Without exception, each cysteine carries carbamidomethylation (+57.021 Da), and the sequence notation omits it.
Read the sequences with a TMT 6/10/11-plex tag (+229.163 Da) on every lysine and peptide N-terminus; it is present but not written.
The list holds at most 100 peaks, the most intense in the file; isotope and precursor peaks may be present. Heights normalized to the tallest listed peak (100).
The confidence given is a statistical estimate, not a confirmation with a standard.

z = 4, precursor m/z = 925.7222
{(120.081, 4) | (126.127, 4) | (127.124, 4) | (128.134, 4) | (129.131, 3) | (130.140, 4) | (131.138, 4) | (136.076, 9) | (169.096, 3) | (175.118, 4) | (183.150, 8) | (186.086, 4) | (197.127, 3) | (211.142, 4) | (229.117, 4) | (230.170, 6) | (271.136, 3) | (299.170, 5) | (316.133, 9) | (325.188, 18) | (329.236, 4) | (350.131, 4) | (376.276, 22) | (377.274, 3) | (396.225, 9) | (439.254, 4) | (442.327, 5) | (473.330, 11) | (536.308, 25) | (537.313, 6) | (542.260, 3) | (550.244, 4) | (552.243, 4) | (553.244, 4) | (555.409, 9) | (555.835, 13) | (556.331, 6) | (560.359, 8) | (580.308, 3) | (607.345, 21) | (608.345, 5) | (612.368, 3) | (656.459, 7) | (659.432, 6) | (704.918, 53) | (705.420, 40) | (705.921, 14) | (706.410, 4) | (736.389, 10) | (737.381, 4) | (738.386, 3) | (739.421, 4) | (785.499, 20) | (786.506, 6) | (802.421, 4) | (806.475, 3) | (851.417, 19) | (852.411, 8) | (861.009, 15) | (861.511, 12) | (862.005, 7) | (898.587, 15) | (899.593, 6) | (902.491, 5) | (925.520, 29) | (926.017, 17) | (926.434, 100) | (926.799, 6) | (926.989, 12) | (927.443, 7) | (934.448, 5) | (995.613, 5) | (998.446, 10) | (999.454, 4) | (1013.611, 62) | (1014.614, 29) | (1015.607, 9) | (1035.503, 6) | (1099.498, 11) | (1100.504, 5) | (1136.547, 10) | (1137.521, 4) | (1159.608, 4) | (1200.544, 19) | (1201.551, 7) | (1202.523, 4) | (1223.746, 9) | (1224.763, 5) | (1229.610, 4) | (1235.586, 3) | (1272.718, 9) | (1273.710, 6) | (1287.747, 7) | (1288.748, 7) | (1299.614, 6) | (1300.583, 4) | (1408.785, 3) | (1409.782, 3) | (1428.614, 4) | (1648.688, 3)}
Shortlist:
1) VIITEIDPINALQAAMEGYEVTTM(+15.99)DEACK (99%)
PTMs: oxidation on M24
Molecular formula: C154[13C]8H265N35[15N]2O54S3
Theoretical neutral mass: 3698.8499 Da
Error: +2.6 ppm
Intensity explained: 45%
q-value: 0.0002
Species: Rattus norvegicus
Measured neutral mass: 3698.860 Da
Marked peaks: {"126.127": "tag reporter", "127.124": "tag reporter", "128.134": "tag reporter", "129.131": "tag reporter", "130.140": "tag reporter", "131.138": "tag reporter", "136.076": "immonium Y", "186.086": "int. NA", "229.117": "int. ID", "230.170": "intact tag", "299.170": "int. INA", "325.188": "int. PIN", "329.236": "b(1)", "376.276": "y(1)", "396.225": "int. PINA", "439.254": "int. IDPI", "442.327": "b(2)", "536.308": "y(2)", "537.313": "y(2) isotope", "555.409": "b(3)", "607.345": "y(3)", "608.345": "y(3) isotope", "656.459": "b(4)", "736.389": "y(4)", "785.499": "b(5)", "786.506": "b(5) isotope", "851.417": "y(5)", "898.587": "b(6)", "899.593": "b(6) isotope", "934.448": "y(6)-CH4SO", "998.446": "y(6)", "999.454": "y(6) isotope", "1013.611": "b(7)", "1014.614": "b(7) isotope", "1035.503": "y(7)-CH4SO", "1099.498": "y(7)", "1100.504": "y(7) isotope", "1136.547": "y(8)-CH4SO", "1137.521": "y(18)-H2O++", "1200.544": "y(8)", "1201.551": "y(8) isotope", "1223.746": "b(9)", "1299.614": "y(9)"}

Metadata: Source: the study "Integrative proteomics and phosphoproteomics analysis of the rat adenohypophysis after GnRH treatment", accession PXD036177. Sample organism: Rattus norvegicus. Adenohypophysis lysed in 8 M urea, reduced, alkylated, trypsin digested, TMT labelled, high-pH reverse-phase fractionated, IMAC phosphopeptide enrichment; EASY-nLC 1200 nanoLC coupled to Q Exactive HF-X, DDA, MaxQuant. Recorded for this sample: material: adenohypophysis; multiplexed conditions: negative control and GnRH (gonadorelin) treated. Protein digestion was performed with trypsin. Fragmented using HCD.